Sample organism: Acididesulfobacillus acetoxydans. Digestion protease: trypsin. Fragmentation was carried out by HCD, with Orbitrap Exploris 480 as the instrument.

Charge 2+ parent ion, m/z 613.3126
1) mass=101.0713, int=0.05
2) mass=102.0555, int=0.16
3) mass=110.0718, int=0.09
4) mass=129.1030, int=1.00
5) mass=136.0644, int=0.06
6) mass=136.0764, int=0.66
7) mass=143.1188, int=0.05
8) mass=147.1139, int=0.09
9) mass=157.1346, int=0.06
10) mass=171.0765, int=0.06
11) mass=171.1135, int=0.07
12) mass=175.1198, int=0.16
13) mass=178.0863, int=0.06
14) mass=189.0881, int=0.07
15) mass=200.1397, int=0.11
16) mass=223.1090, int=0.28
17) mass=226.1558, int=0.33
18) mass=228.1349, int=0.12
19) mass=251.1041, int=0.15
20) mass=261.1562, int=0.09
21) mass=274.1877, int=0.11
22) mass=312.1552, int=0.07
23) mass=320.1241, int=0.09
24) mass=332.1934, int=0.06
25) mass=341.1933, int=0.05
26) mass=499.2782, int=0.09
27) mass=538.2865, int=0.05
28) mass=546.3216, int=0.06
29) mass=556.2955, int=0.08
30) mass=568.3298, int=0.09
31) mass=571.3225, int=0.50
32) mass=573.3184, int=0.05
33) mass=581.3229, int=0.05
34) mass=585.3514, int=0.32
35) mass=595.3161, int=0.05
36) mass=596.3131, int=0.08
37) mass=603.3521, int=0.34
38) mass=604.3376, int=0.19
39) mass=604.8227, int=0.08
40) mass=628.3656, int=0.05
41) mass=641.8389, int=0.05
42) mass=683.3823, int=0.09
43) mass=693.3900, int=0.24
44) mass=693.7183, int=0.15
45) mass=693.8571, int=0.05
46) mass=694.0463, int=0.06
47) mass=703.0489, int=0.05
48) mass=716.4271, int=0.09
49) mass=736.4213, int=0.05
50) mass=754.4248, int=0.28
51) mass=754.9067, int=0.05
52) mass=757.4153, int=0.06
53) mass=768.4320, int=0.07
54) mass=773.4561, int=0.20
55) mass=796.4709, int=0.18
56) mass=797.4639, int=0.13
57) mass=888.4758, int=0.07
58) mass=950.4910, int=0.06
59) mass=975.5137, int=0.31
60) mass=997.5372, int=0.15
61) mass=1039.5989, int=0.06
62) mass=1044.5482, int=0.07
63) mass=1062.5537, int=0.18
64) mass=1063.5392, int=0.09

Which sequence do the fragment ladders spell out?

From precursor m/z 613.3126 and charge 2+, the neutral mass comes to 1224.611 Da.

y ions, from the C-terminus, starting at water plus a proton (19.018):
y1 147.1139: +128.0961 = K
y? 261.1562: +114.0423 = perhaps N, or G + G
y? 332.1934: +71.0372 = A
y? 546.3216: +214.1282 = possibly L/I + T
y? 603.3521: +57.0305 = G
y? 716.4271: +113.0750 = L/I
y? 773.4561: +57.0290 = G
y? 888.4758: +115.0197 = D
y? 975.5137: +87.0379 = S
y? 1062.5537: +87.0400 = S
What remains between the final y ion and the whole peptide (MH+)? 163.06 = Y

Sequence with mass gaps: YSSDGLG(214.1282 Da)A(114.0423 Da)K. Each L may be isoleucine.

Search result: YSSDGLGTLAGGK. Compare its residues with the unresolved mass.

214.1282 Da is TL, whose residues add up to 214.132.
114.0423 Da is GG, whose residues add up to 114.043.
Total: 1224.599 Da calculated, 1224.611 Da from the precursor.

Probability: 0.99
Labelled peaks:
129.1030  y1-H2O+
136.0764  imm Y
147.1139  y1+
223.1090  a2+
228.1349  int GLG
251.1041  b2+
261.1562  y3+
320.1241  b3-H2O+
332.1934  y4+
546.3216  y6+
603.3521  y7+
716.4271  y8+
773.4561  y9+
888.4758  y10+
975.5137  y11+
1044.5482  y12-H2O+
1062.5537  y12+